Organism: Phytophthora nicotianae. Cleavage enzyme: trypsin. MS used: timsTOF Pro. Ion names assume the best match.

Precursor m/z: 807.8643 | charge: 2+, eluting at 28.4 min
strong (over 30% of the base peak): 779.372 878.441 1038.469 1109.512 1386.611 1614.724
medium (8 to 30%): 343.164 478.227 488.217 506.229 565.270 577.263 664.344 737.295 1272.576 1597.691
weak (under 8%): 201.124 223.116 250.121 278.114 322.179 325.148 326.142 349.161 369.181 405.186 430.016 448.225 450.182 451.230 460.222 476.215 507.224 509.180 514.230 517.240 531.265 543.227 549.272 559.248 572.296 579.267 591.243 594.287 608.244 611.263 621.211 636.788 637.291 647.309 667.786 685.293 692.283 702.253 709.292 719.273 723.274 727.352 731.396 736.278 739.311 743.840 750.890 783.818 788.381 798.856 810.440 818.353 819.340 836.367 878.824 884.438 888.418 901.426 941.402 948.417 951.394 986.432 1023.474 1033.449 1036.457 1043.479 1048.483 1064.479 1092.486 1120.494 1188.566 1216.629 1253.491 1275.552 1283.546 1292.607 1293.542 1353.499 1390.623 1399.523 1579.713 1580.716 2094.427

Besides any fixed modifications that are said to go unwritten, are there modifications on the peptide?
Yes. Modification list: carbamidomethylation on C6.

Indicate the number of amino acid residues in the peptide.
A total of 13 residues.

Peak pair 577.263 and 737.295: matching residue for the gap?
The spacing comes out at 160.032. That corresponds to cysteine (C) with carbamidomethylation, residue mass 160.031.

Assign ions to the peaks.
* 201.124 = a2
* 250.121 = internal NY-CO
* 278.114 = internal NY
* 325.148 = b3-H2O
* 343.164 = b3
* 451.230 = y3
* 488.217 = b4-H2O
* 506.229 = b4
* 509.180 = internal NYAC[+57.0215]
* 549.272 = a5
* 559.248 = b5-H2O
* 565.270 = y4
* 577.263 = b5
* 636.788 = y10 2+
* 647.309 = y5-NH3
* 664.344 = y5
* 685.293 = y11-NH3 2+
* 719.273 = b6-H2O
* 737.295 = b6
* 779.372 = y6
* 798.856 = parent-H2O 2+
* 818.353 = b7-H2O
* 819.340 = b7-NH3
* 836.367 = b7
* 878.441 = y7
* 951.394 = b8
* 1033.449 = b9-NH3
* 1038.469 = y8
* 1092.486 = y9-NH3
* 1109.512 = y9
* 1272.576 = y10
* 1275.552 = b11-H2O
* 1293.542 = b11
* 1386.611 = y11
* 1614.724 = parent

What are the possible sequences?
  EVNYAC[+57.0215]VDVNEFR (99%)

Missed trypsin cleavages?
The peptide contains none.

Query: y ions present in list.
y3, y4, y5, y6, y7, y8, y9, y10 and y11.